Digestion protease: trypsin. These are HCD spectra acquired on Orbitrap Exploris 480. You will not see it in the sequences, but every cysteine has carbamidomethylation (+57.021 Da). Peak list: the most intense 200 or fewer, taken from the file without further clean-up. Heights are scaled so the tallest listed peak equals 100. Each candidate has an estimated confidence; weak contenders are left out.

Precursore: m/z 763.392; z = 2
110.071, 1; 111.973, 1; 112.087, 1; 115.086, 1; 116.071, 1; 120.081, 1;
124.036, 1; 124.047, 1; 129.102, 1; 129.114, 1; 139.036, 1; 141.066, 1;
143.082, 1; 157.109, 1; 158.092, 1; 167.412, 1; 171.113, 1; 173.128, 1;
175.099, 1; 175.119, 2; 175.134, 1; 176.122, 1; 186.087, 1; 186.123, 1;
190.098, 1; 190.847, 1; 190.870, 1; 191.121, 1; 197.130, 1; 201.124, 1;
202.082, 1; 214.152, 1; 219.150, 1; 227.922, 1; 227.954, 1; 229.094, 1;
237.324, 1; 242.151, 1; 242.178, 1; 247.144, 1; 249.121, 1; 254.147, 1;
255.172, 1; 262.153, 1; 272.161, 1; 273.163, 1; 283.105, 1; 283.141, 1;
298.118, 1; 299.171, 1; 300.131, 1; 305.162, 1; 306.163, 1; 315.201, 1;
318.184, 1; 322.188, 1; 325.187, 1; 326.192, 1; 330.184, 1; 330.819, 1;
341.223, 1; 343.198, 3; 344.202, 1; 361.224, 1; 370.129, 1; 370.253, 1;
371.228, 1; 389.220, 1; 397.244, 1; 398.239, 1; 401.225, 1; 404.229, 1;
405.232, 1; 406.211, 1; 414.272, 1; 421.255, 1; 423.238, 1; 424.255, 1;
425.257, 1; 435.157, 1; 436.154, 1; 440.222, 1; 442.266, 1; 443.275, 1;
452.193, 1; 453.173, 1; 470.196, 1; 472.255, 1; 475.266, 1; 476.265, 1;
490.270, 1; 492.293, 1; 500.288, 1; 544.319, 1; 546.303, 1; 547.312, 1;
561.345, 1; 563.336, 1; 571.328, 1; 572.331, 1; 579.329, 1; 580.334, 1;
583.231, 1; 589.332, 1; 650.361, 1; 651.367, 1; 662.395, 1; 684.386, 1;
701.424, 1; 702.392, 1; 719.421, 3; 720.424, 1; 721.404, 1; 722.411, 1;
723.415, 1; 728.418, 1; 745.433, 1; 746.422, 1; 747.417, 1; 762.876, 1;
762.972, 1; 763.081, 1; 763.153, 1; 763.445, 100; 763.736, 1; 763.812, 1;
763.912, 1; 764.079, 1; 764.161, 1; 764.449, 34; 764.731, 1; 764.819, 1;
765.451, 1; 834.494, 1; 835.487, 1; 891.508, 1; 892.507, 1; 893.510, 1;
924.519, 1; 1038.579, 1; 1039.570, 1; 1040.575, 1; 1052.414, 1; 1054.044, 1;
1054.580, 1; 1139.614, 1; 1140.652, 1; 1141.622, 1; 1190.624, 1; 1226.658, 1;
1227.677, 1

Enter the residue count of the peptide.
A total of 15 residues.

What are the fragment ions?
175.119: y1
891.508: y9
721.404: y7
1038.579: y10
892.507: y9 isotope
650.361: y6
1139.614: y11
242.151: internal GLA
722.411: y7 isotope
186.087: b2
158.092: a2
579.329: y5
1226.658: y12
834.494: y8
120.081: imm(F)
300.131: b3
651.367: y6 isotope
299.171: internal AAGV
423.238: y3
389.220: internal FGLA
157.109: y1-H2O
893.510: y9 2nd isotope
112.087: imm(R-NH3)
580.334: y5 isotope
176.122: y1 isotope
283.105: b3-NH3
318.184: internal FGL
129.114: imm(R)
723.415: y7 2nd isotope
470.196: b5-H2O
406.211: y3-NH3

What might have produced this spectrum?
ANNSTFGLAAGVFTR
Probability correct: 0.98

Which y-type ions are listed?
y1, y3, y5, y6, y7, y8, y9, y10, y11 and y12.

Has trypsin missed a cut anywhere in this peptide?
None were missed.